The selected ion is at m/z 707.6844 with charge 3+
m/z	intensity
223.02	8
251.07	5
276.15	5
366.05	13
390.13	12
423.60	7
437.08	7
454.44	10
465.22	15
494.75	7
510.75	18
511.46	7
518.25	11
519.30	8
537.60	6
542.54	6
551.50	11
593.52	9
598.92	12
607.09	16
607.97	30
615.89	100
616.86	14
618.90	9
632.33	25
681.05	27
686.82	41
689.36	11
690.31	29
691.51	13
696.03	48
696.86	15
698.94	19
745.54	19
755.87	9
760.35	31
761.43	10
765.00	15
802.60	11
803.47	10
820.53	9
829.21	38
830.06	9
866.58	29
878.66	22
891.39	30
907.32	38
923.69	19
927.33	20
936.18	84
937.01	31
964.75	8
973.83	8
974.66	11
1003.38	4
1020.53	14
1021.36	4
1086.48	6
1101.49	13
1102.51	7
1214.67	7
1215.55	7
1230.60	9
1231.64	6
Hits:
* SYDVKNPSPLLM[+15.9949]QNQNTR [99%]
Theoretical neutral mass: 2120.0321 Da
Mass error: -0.3 ppm
Intensity explained: 70%
Backbone bonds with an ion: 14 of 17
Protein match: Centriolar coiled-coil protein of 110 kDa (CCP110, O43303)
Measured neutral mass: 2120.031 Da
Order not fixed by the main ion series: S1-Y2, N6-S8
Peak assignments: a(2) (223.02) | b(2) (251.07) | y(2) (276.15) | b(3) (366.05) | y(3) (390.13) | y(7)^2 (454.44) | b(4) (465.22) | b(9)^2 (494.75) | y(8)^2 (510.75) | y(4) (518.25) | b(10)^2 (551.50) | b(11)-18^2 (598.92) | b(11)^2 (607.97) | y(10)^2 (615.89) | y(5) (632.33) | b(6)-18 (689.36) | b(6)-17 (690.31) | b(6)-17 isotope (691.51) | y(12)-18^2 (698.94) | b(13)^2 (745.54) | y(13)-18^2 (755.87) | y(6) (760.35) | y(6) isotope (761.43) | y(13)^2 (765.00) | b(14)^2 (802.60) | y(14)^2 (829.21) | b(15)^2 (866.58) | y(15)^2 (878.66) | b(8) (891.39) | y(7) (907.32) | b(16)^2 (923.69) | y(16)^2 (936.18) | b(17)^2 (973.83) | y(8)-17 (1003.38) | y(8) (1020.53) | y(8) isotope (1021.36) | b(10) (1101.49) | b(10) isotope (1102.51) | b(11) (1214.67) | y(10) (1230.60) | y(10) isotope (1231.64)

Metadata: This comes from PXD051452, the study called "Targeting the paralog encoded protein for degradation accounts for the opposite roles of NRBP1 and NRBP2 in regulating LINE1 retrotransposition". Sample source (organism): Homo sapiens. The sample: strain: MCF-7; material: cells; extract: immunoprecipitate, in-gel trypsin digest. Cleavage enzyme: trypsin. Fragments were measured at unit resolution, so match them within 0.5 m/z.